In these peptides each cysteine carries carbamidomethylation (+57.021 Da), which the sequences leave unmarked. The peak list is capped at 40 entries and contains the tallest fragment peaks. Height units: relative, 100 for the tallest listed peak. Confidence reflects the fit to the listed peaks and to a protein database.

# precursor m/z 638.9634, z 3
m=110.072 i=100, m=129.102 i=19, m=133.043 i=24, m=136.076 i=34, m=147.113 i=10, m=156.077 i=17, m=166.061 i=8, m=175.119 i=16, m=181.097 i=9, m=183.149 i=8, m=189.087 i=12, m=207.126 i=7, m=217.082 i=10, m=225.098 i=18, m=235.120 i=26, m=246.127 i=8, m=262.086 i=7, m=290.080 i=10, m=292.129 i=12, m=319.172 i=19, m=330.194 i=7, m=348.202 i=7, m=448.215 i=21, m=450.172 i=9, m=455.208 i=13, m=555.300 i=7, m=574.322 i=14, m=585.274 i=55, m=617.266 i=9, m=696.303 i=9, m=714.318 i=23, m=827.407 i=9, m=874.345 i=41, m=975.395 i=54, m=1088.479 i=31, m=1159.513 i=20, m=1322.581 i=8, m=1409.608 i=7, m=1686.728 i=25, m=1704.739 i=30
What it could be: {"LPHSASYALTCEHESGR": "99%"}
PTMs: only the fixed ones; Molecular formula: C80H123N25O28S; Calculated mass: 1913.8690 Da; Error: -0.3 ppm; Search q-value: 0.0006; Order taken from the database: L1-P2, S4-A5, S15-G16
Fragment matches:
m=110.072 i=100 <imm H>, m=129.102 i=19 <?>, m=133.043 i=24 <imm C(cam)>, m=136.076 i=34 <imm Y>, m=147.113 i=10 <?>, m=156.077 i=17 <?>, m=166.061 i=8 <?>, m=175.119 i=16 <y1>, m=181.097 i=9 <?>, m=183.149 i=8 <a2>, m=189.087 i=12 <int(ES-CO)>, m=207.126 i=7 <int(PH-CO)>, m=217.082 i=10 <int(ES)>, m=225.098 i=18 <int(HS)>, m=235.120 i=26 <int(PH)>, m=246.127 i=8 <?>, m=262.086 i=7 <int(TC)>, m=290.080 i=10 <int(CE)>, m=292.129 i=12 <?>, m=319.172 i=19 <y3>, m=330.194 i=7 <b3-H2O>, m=348.202 i=7 <b3>, m=448.215 i=21 <y4>, m=450.172 i=9 <?>, m=455.208 i=13 <?>, m=555.300 i=7 <?>, m=574.322 i=14 <?>, m=585.274 i=55 <y5>, m=617.266 i=9 <?>, m=696.303 i=9 <y6-H2O>, m=714.318 i=23 <y6>, m=827.407 i=9 <b8>, m=874.345 i=41 <y7>, m=975.395 i=54 <y8>, m=1088.479 i=31 <y9>, m=1159.513 i=20 <y10>, m=1322.581 i=8 <y11>, m=1409.608 i=7 <y12>, m=1686.728 i=25 <y15-H2O>, m=1704.739 i=30 <y15>

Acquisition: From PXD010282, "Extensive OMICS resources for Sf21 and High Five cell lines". The study covers Spodoptera frugiperda and Trichoplusia ni. Recorded for this sample: strain: Sf21; material: cells; extract: tryptic peptides, high pH reversed-phase prefractionated; method: MaxQuant Andromeda peak list, HCD FTMS. Proteins were cut into peptides with trypsin. Fragment peaks have been charge-reduced to 1+ wherever their charge could be determined.